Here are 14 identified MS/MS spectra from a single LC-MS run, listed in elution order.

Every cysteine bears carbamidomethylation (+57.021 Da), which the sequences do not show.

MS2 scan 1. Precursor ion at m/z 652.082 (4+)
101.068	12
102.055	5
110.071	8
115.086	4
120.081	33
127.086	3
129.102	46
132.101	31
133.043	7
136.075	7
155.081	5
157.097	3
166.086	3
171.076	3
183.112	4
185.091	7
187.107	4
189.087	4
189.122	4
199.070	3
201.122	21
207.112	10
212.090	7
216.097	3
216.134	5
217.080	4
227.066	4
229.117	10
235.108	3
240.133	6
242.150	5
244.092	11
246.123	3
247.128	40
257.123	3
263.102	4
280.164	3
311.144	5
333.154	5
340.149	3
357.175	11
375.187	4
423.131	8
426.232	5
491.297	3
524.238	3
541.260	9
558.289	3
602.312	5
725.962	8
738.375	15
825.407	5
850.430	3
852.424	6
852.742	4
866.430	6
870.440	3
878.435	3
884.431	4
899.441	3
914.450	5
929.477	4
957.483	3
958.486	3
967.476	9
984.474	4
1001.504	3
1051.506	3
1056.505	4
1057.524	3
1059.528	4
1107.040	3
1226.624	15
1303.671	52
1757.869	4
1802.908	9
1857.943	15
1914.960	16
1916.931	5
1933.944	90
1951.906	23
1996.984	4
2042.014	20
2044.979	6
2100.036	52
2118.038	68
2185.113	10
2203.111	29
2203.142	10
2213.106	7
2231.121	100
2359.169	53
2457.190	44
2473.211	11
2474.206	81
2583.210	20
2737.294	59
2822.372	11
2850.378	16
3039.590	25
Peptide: FSKKSCIVHRMNKDAMPSLQDL
P(correct): 99%
Mods: only the fixed ones | Protein match: Gastrokine-1 (Gkn1, Q9CR36) | Protein's organism: Mus musculus
Identified fragments:
2231.121 → b19
1933.944 → b16
2474.206 → b21
2118.038 → b18
2359.169 → b20
2100.036 → b18-H2O
2457.190 → b21-NH3
247.128 → y2
120.081 → immonium F
132.101 → y1
201.122 → SL internal
244.092 → QD internal
357.175 → y3-H2O
229.117 → y2-H2O
207.112 → a2
541.260 → PSLQD internal
1802.908 → b15
967.476 → b16²⁺
110.071 → immonium H
133.043 → immonium C(cam)
2213.106 → b19-H2O
185.091 → PS internal
866.430 → b14²⁺
825.407 → b21³⁺
1916.931 → b16-NH3
242.150 → LQ internal
426.232 → b7²⁺
216.134 → SK internal
375.187 → y3
1059.528 → b18²⁺
183.112 → SL-H2O internal
235.108 → b2
958.486 → b16-H2O²⁺
157.097 → PS-CO internal
216.097 → QD-CO internal
491.297 → b4

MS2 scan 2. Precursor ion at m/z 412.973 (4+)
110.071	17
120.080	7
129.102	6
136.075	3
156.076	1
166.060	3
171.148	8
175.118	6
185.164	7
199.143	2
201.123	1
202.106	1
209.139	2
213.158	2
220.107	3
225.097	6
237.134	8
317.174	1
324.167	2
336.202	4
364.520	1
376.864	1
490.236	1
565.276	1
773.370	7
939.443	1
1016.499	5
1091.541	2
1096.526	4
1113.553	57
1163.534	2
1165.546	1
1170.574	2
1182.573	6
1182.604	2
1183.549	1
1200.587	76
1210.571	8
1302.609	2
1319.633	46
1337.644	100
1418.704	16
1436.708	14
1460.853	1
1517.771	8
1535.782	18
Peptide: IVVHSPSRPWWER
P(correct): 99%
Mods: none | Protein match: Alpha-amylase 1 (Amy1, P00687) | Protein's organism: Mus musculus
Identified fragments:
1337.644 → y10
1200.587 → y9
1113.553 → y8
1319.633 → y10-H2O
1535.782 → y12
110.071 → immonium H
1418.704 → y11-H2O
1436.708 → y11
171.148 → VV-CO internal
1517.771 → y12-H2O
237.134 → VH internal
185.164 → a2
773.370 → y5
175.118 → y1
1182.573 → y9-H2O
225.097 → HS internal
1016.499 → y7
336.202 → VVH internal
1096.526 → y8-NH3
213.158 → b2
324.167 → VHS internal
209.139 → VH-CO internal
199.143 → VV internal
1183.549 → y9-NH3
490.236 → y3

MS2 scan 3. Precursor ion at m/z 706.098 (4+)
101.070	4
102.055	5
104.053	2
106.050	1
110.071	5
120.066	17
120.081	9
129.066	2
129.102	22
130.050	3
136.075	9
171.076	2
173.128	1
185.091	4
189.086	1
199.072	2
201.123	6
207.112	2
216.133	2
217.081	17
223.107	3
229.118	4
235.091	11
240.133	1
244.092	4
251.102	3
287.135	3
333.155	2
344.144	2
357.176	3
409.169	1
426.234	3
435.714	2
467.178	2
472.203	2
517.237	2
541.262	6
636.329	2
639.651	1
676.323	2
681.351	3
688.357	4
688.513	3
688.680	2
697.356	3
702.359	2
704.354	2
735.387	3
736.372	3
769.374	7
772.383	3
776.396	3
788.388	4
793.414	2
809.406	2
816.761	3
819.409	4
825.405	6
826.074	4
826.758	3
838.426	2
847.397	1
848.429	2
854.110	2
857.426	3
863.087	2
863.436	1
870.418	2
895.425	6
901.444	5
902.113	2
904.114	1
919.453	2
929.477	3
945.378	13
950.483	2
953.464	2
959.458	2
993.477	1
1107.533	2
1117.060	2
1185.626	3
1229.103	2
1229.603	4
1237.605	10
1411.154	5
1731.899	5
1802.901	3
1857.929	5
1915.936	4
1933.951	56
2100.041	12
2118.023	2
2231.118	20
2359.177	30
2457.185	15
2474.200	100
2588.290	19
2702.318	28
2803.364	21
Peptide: FSKKSCIVHRMNKDAMPSLQDLDT
P(correct): 90%
Mods: only the fixed ones | Protein match: Gastrokine-1 (Gkn1, Q9CR36) | Protein's organism: Mus musculus
Identified fragments:
2474.200 → b21
1933.951 → b16
2359.177 → b20
2702.318 → b23
2231.118 → b19
120.066 → y1
217.081 → y2-H2O
2457.185 → b21-NH3
2100.041 → b18-H2O
235.091 → y2
1237.605 → b21²⁺
120.081 → immonium F
541.262 → PSLQD internal
201.123 → SL internal
825.405 → b21³⁺
901.444 → b23³⁺
102.055 → y1-H2O
110.071 → immonium H
1229.603 → b21-NH3²⁺ M+1
229.118 → DL internal
101.070 → immonium Q
244.092 → QD internal
1915.936 → b16-H2O
185.091 → PS internal
1802.901 → b15
357.176 → LQD internal
857.426 → b14-H2O²⁺
426.234 → PSLQ internal
736.372 → b12-NH3²⁺
2118.023 → b18
870.418 → y8-H2O
216.133 → SK internal
104.053 → immonium M
704.354 → y6
344.144 → DLD internal
1229.103 → b21-NH3²⁺
472.203 → QDLD internal
207.112 → a2
173.128 → SL-CO internal

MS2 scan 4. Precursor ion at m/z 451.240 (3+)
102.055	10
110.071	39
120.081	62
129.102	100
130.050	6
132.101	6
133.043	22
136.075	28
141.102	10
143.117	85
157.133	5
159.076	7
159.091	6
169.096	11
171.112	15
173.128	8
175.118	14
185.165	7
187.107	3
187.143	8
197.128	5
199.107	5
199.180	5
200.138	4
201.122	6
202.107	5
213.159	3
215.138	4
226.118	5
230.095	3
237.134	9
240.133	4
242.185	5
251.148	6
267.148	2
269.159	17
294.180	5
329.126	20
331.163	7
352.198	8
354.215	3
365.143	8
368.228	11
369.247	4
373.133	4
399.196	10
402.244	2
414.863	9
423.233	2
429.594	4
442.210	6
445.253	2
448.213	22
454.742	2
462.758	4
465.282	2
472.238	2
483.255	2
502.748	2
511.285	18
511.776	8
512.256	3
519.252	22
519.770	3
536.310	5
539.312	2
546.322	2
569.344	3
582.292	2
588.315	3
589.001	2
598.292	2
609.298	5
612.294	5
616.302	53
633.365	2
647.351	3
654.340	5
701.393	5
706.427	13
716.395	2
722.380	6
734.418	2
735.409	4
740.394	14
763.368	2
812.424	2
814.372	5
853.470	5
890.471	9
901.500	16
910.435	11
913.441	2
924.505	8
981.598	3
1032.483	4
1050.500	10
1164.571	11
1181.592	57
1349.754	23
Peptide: GICPAIKEDVHL
P(correct): 99%
Mods: only the fixed ones | Protein match: ABPA2 (Scgb1b2, O35176) | Protein's organism: Mus musculus
Identified fragments:
143.117 → a2
1181.592 → y10
110.071 → immonium H
133.043 → immonium C(cam)
329.126 → CPA internal
511.285 → y9²⁺
269.159 → y2
171.112 → b2
740.394 → y6
368.228 → y3
1164.571 → y10-NH3
102.055 → immonium E
924.505 → y8
442.210 → ICPA internal
132.101 → y1
722.380 → y6-H2O
251.148 → y2-H2O
612.294 → y5
654.340 → PAIKED internal
853.470 → y7
462.758 → y8²⁺
539.312 → PAIKE internal
483.255 → y4
472.238 → KEDV internal
582.292 → y10-H2O²⁺

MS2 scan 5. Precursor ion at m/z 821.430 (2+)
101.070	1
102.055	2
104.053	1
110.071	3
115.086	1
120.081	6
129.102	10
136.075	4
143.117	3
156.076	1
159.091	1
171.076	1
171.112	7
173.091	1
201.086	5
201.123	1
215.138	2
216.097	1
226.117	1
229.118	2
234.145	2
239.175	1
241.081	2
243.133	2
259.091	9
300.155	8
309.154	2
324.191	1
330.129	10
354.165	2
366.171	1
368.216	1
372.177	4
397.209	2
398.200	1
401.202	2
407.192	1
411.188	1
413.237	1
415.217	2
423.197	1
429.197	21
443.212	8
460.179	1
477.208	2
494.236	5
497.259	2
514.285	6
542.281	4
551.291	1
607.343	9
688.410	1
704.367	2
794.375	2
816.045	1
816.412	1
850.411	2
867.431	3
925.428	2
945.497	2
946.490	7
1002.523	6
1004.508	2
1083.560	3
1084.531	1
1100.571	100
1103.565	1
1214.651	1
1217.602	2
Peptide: VAEEIPGPNQPLYSK
P(correct): 99%
Mods: none | Protein match: Gastrokine-1 (Gkn1, Q9CR36) | Protein's organism: Mus musculus
Identified fragments:
1100.571 → y10
429.197 → b4
129.102 → y1-H2O
330.129 → AEE internal
607.343 → y5
259.091 → EE internal
443.212 → AEEI internal
300.155 → b3
171.112 → b2
946.490 → y8
514.285 → a5
201.086 → AE internal
494.236 → PGPNQ internal
542.281 → b5
372.177 → EEI internal
136.075 → immonium Y
143.117 → a2
234.145 → y2
397.209 → y3
243.133 → EI internal
401.202 → a4
102.055 → immonium E
354.165 → EEI-H2O internal
241.081 → EE-H2O internal
215.138 → EI-CO internal
101.070 → immonium Q
173.091 → AE-CO internal
411.188 → b4-H2O
226.117 → QP internal

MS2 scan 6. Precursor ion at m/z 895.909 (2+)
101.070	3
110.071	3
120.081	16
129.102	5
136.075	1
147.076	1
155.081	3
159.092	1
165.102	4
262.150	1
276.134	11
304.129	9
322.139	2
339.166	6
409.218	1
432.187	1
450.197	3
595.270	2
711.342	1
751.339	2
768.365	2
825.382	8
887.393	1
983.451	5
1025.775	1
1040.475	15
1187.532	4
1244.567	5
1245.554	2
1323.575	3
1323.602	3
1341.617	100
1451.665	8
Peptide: SSFQPGFGSAGGSNTFSR
P(correct): 99%
Mods: none | Protein match: Keratin, type II cytoskeletal 8 (Krt8, P11679) | Protein's organism: Mus musculus
Identified fragments:
1341.617 → y14
120.081 → immonium F
1040.475 → y11
276.134 → FQ internal
304.129 → b3-H2O
1451.665 → y15-H2O
825.382 → y8
1244.567 → y13
983.451 → y10
1187.532 → y12
450.197 → b4
1323.602 → y14-H2O
101.070 → immonium Q
155.081 → PG internal
322.139 → b3
768.365 → y7
751.339 → b7
711.342 → y6
432.187 → b4-H2O
887.393 → precursor-NH3²⁺
409.218 → y3
147.076 → a2
262.150 → y2

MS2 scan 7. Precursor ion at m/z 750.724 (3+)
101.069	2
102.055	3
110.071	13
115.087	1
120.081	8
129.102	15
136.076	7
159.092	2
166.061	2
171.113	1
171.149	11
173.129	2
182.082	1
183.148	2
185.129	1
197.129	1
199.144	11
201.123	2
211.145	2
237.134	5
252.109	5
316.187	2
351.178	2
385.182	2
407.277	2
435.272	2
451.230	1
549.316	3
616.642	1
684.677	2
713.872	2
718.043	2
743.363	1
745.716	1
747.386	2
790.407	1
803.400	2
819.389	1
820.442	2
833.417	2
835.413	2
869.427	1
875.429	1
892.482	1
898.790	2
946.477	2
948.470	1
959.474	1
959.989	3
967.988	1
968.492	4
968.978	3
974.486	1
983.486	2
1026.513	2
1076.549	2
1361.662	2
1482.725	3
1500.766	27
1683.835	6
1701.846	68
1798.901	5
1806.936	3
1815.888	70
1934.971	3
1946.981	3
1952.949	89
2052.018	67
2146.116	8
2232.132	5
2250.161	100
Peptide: VVVHNPSRPWWERYQPIS
P(correct): 90%
Mods: none
Identified fragments:
2250.161 → precursor
1952.949 → y15
1815.888 → y14
1701.846 → y13
2052.018 → y16
110.071 → immonium H
199.144 → b2
171.149 → a2
136.076 → immonium Y
1683.835 → y13-H2O
237.134 → VH internal
252.109 → HN internal
1934.971 → b15
549.316 → b5
102.055 → immonium E
183.148 → PI-CO internal
435.272 → b4
1361.662 → y10
1026.513 → y16²⁺
201.123 → y2-H2O
159.092 → immonium W
316.187 → y3
351.178 → VHN internal
211.145 → PI internal
684.677 → y16³⁺
407.277 → a4
875.429 → y7-NH3
967.988 → b15²⁺
959.474 → b15-NH3²⁺

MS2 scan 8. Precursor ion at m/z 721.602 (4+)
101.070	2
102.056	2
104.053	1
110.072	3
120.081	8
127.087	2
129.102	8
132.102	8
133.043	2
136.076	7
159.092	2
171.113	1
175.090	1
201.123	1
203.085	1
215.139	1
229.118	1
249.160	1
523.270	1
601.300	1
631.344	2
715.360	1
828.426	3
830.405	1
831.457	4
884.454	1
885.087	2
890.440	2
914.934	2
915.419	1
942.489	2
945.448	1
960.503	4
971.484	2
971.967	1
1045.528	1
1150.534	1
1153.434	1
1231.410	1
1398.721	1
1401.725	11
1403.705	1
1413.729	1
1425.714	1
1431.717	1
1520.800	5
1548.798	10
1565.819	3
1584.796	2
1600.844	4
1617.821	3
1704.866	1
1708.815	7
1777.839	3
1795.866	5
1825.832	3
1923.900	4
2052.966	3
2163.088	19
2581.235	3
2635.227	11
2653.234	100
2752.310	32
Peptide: ITVERNDGRVFNFCSQETVREDVL
P(correct): 90%
Mods: only the fixed ones | Protein match: Pancreatic triacylglycerol lipase (Pnlip, Q6P8U6) | Protein's organism: Mus musculus
Identified fragments:
2653.234 → b22
2752.310 → b23
1401.725 → b12
2635.227 → b22-H2O
1548.798 → b13
120.081 → immonium F
132.102 → y1
1708.815 → b14
1795.866 → b15
1520.800 → a13
831.457 → y7
960.503 → y8
1923.900 → b16
828.426 → b7
1777.839 → b15-H2O
1825.832 → y15-NH3
2052.966 → b17
885.087 → b22³⁺
133.043 → immonium C(cam)
102.056 → immonium E
890.440 → y22³⁺
101.070 → immonium Q
631.344 → y5
942.489 → y8-H2O
215.139 → b2
201.123 → TV internal
229.118 → VE internal

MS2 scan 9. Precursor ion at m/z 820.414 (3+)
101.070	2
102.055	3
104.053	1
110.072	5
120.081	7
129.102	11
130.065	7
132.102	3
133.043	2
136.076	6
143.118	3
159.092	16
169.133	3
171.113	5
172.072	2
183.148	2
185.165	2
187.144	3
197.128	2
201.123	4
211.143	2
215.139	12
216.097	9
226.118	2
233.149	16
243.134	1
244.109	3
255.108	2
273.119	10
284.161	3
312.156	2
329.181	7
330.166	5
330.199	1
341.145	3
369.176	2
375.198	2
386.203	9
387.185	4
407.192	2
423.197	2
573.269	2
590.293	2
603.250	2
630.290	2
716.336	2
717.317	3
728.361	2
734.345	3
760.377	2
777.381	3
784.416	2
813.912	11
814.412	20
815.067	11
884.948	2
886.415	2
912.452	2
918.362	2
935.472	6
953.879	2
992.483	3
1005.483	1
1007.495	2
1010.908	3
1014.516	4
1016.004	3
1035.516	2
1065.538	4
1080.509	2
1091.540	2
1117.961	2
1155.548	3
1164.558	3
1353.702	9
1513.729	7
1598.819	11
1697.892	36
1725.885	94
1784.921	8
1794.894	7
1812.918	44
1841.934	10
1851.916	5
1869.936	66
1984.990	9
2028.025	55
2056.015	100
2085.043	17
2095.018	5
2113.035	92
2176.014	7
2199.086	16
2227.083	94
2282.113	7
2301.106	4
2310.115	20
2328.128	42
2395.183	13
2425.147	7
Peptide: VALPRSCPSAGTRCLVSGWGNTL
P(correct): 99%
Mods: only the fixed ones | Protein match: trypsin (Prss3b, Q9CPN9) | Protein's organism: Mus musculus
Identified fragments:
2056.015 → b19
1725.885 → b16
2227.083 → b21
2113.035 → b20
1869.936 → b18
2028.025 → a19
1812.918 → b17
2328.128 → b22
1697.892 → a16
2310.115 → b22-H2O
814.412 → precursor-H2O³⁺
2085.043 → a20
2199.086 → a21
233.149 → y2
159.092 → immonium W
215.139 → y2-H2O
813.912 → b15²⁺
1841.934 → a18
273.119 → GNT internal
1353.702 → b13
386.203 → y4-H2O
216.097 → NT internal
1784.921 → a17
1794.894 → b17-H2O
1513.729 → b14
329.181 → y3-H2O
935.472 → b18²⁺
330.166 → y3-NH3
2095.018 → b20-H2O
1851.916 → b18-H2O
171.113 → b2
387.185 → y4-NH3
717.317 → y7-NH3
1164.558 → b22²⁺
132.102 → y1
734.345 → y7
143.118 → a2
244.109 → GW internal
255.108 → GNT-H2O internal
716.336 → y7-H2O
784.416 → b7
172.072 → GN internal
573.269 → y5-NH3
183.148 → LP-CO internal
133.043 → immonium C(cam)
630.290 → y6-NH3
211.143 → LP internal
590.293 → y5

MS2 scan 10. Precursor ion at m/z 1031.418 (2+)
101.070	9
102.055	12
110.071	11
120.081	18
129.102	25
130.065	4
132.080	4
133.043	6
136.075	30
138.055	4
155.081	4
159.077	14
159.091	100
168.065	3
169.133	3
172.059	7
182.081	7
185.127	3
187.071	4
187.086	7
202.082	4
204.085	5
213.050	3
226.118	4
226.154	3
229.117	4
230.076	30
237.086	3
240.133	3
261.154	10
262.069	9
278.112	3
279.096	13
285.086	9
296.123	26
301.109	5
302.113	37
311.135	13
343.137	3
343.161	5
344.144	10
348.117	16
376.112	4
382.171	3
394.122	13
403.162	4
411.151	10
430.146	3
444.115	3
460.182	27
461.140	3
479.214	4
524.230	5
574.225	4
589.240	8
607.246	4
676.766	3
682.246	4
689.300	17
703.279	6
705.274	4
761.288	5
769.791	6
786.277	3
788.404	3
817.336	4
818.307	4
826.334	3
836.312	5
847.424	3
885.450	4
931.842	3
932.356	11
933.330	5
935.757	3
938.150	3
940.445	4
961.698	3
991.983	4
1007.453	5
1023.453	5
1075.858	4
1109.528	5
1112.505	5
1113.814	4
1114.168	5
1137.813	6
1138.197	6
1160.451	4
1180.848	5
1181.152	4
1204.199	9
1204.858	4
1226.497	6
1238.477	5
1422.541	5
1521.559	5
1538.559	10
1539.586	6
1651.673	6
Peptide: SAWDFNDNKCNGEIDNY
P(correct): 99%
Mods: only the fixed ones
Identified fragments:
159.091 → immonium W
302.113 → WD internal
230.076 → ND internal
136.075 → immonium Y
460.182 → b4
296.123 → y2
120.081 → immonium F
159.077 → b2
394.122 → y3-NH3
279.096 → y2-NH3
102.055 → immonium E
932.356 → b8-H2O
1538.559 → b13
411.151 → y3
589.240 → b5-H2O
182.081 → y1
133.043 → immonium C(cam)
1651.673 → b14
1226.497 → y10
769.791 → b13²⁺
703.279 → b6-H2O
1521.559 → b13-NH3
836.312 → b7
524.230 → y4
1238.477 → b10
343.161 → IDN internal
761.288 → b13-NH3²⁺
933.330 → b8-NH3
187.071 → GE internal
818.307 → b7-H2O
202.082 → ND-CO internal
817.336 → b14-H2O²⁺
229.117 → ID internal
705.274 → b12²⁺
607.246 → b5
676.766 → b11²⁺
826.334 → b14²⁺
461.140 → CNGE internal
278.112 → y2-H2O

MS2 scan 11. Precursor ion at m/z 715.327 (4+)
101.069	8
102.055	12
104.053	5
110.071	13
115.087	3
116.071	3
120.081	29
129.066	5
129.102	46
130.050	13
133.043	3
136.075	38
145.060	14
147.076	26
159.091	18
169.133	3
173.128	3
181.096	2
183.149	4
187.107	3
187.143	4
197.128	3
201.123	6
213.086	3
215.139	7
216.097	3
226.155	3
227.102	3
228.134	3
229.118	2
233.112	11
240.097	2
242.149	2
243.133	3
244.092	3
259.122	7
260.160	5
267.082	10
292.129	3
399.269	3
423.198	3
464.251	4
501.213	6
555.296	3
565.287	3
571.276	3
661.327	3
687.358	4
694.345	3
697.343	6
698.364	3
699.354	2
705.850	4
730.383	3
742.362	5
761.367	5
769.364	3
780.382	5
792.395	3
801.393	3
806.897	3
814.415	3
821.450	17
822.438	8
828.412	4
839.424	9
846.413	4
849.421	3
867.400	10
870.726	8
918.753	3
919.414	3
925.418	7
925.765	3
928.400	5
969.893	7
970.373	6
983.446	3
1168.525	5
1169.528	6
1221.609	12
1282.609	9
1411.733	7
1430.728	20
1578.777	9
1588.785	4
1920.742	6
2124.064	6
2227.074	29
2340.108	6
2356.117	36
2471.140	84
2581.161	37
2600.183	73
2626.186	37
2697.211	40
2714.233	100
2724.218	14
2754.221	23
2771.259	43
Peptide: SGNEDEFRDMVNRCNNVGVRIYVD
P(correct): 90%
Mods: only the fixed ones | Protein match: Alpha-amylase 1 (Amy1, P00687) | Protein's organism: Mus musculus
Identified fragments:
2714.233 → y22
2471.140 → y20
2600.183 → y21
2771.259 → y23
2697.211 → y22-NH3
136.075 → immonium Y
2626.186 → b22
2356.117 → y19
120.081 → immonium F
2227.074 → y18
2754.221 → y23-NH3
821.450 → y7
145.060 → b2
102.055 → immonium E
233.112 → y2
867.400 → y21³⁺
1578.777 → y13
839.424 → y14²⁺
969.893 → b16²⁺
104.053 → immonium M
216.097 → NE-CO internal
244.092 → NE internal
133.043 → immonium C(cam)

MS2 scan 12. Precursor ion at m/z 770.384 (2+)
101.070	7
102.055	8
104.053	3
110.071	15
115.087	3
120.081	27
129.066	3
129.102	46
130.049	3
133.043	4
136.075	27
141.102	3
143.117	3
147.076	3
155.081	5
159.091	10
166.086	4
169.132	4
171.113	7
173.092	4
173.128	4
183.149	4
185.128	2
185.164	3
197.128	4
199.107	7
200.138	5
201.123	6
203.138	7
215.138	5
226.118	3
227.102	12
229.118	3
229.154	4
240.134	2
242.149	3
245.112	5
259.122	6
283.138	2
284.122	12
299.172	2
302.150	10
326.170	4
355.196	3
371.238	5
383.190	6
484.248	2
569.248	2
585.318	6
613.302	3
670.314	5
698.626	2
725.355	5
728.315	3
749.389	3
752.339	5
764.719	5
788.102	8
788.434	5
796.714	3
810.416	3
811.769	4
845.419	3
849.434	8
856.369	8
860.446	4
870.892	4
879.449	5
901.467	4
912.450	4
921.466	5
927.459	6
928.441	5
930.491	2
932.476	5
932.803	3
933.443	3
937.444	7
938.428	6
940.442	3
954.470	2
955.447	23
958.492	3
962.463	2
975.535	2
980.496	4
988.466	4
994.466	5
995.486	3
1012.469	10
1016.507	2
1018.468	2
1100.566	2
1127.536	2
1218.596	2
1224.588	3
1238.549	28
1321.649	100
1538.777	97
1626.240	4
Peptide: VAQGQGEGEVGPEVAL
P(correct): 99%
Mods: none | Protein match: NADH dehydrogenase [ubiquinone] 1 beta subcomplex subunit 7 (Ndufb7, Q9CR61) | Protein's organism: Mus musculus
Identified fragments:
1238.549 → b13
955.447 → b10
1012.469 → b11
856.369 → b9
102.055 → immonium E
101.070 → immonium Q
937.444 → b10-H2O
203.138 → y2
171.113 → b2
585.318 → y6
938.428 → b10-NH3
670.314 → b7
994.466 → b11-H2O
143.117 → a2
1224.588 → y13-NH3
185.128 → y2-H2O
299.172 → b3
484.248 → b5

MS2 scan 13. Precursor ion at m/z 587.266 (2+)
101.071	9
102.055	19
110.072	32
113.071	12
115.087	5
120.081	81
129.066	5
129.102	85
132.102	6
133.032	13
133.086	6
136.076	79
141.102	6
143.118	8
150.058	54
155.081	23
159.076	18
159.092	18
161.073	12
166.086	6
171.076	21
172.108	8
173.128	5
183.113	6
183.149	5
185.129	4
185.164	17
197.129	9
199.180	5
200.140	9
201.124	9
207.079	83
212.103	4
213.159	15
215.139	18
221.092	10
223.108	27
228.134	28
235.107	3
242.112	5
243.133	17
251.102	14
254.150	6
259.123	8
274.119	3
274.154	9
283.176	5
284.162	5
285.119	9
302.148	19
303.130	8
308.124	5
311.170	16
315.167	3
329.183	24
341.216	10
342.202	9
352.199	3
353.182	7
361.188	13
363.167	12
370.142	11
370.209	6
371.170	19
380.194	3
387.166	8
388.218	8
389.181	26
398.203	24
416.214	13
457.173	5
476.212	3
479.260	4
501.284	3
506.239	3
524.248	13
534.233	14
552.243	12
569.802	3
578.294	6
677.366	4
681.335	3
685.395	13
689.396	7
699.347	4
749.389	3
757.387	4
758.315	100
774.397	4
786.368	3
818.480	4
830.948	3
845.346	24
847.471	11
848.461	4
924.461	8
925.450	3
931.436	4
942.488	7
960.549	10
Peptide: GGLTSPGFSYGM
P(correct): 99%
Mods: none | Protein match: Keratin, type II cytoskeletal 8 (Krt8, P11679) | Protein's organism: Mus musculus
Identified fragments:
758.315 → y7
207.079 → y2
120.081 → immonium F
136.076 → immonium Y
150.058 → y1
228.134 → b3
389.181 → SPGF internal
845.346 → y8
398.203 → b5-H2O
329.183 → b4
302.148 → PGF internal
311.170 → b4-H2O
416.214 → b5
552.243 → PGFSY internal
370.142 → y3
200.140 → a3
388.218 → a5
457.173 → y4
308.124 → SYG internal
242.112 → SPG internal
699.347 → b8-H2O
786.368 → b9-H2O

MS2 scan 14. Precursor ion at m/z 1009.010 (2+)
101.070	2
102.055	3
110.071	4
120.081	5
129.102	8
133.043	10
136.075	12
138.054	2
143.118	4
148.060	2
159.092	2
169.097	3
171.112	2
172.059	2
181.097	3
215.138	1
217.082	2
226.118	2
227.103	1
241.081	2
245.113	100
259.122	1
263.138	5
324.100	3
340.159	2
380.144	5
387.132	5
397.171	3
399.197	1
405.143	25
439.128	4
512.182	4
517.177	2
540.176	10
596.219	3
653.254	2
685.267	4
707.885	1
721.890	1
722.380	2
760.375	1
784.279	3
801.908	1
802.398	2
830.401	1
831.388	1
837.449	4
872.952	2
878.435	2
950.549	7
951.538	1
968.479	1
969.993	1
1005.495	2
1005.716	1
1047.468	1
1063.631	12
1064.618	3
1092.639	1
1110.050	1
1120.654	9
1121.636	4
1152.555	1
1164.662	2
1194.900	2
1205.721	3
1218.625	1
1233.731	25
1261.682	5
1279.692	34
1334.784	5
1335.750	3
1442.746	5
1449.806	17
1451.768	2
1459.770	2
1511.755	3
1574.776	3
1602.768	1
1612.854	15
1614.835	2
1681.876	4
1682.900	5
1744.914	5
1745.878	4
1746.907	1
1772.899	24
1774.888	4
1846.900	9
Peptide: GIPAGNIREVLITDYCPE
P(correct): 90%
Mods: only the fixed ones | Protein match: Odorant-binding protein 1a (Obp1a, Q9D3H2) | Protein's organism: Mus musculus
Identified fragments:
245.113 → y2
1233.731 → b12
405.143 → y3
1772.899 → b16
1449.806 → b14
1612.854 → b15
136.075 → immonium Y
133.043 → immonium C(cam)
540.176 → TDYC internal
1120.654 → b11
1846.900 → y16
1744.914 → a16
380.144 → TDY internal
387.132 → y3-H2O
1334.784 → b13
143.118 → a2
439.128 → DYC internal
784.279 → y6
324.100 → YC internal
102.055 → immonium E
169.097 → PA internal
148.060 → y1
226.118 → PAG internal
217.082 → TD internal
802.398 → y13-H2O²⁺
878.435 → b16-NH3²⁺
171.112 → b2
340.159 → PAGN internal
831.388 → y14-NH3²⁺
227.103 → y2-H2O
215.138 → IT internal

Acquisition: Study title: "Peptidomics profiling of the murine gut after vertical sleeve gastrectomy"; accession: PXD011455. Biological source: Mus musculus. The study asks whether raised plasma GLP-1 and PYY after bariatric surgery come from changes in gut hormone production. Peptides were profiled in stomach, intestinal regions and pancreas of mice after vertical sleeve gastrectomy or sham surgery. Take into account that no protease digestion was applied to these peptides. Spectra were acquired on Q Exactive.